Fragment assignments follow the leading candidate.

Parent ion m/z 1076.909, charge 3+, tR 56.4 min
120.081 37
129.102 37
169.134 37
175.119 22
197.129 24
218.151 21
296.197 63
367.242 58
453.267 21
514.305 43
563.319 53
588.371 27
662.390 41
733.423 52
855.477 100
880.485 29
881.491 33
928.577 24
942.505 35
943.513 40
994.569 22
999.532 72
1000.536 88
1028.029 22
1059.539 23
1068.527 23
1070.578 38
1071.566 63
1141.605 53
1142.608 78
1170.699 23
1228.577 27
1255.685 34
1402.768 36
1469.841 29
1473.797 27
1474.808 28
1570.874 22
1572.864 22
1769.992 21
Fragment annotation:
m/z 120.081: Imm-F
m/z 129.102: y1-H2O
m/z 218.151: y2
m/z 588.371: y6
m/z 928.577: y9
m/z 1170.699: y11
m/z 1228.577: b12
m/z 1469.841: y14
m/z 1570.874: y15
Proposed sequence: SLENAGIEDADIFIAVTGNQEINLISGLIAK (about even)
Likely co-fragmented peptide: QAAIPVVAFIAAGSPPMILER (2+), giving y1 175.119, y7 855.477, y8 942.505, y9 999.532, y11 1141.605

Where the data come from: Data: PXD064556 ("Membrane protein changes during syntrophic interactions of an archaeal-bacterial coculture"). Species listed for the study: Nitratidesulfovibrio vulgaris str. Hildenborough and Methanococcus maripaludis S2. Sample conditions: treatment: monoculture; material: whole cells; medium: CCMA medium, anaerobic, 37 °C; time: stationary phase. Proteolytic enzyme: trypsin. MS instrument: Orbitrap Exploris 480 | fragmentation: HCD.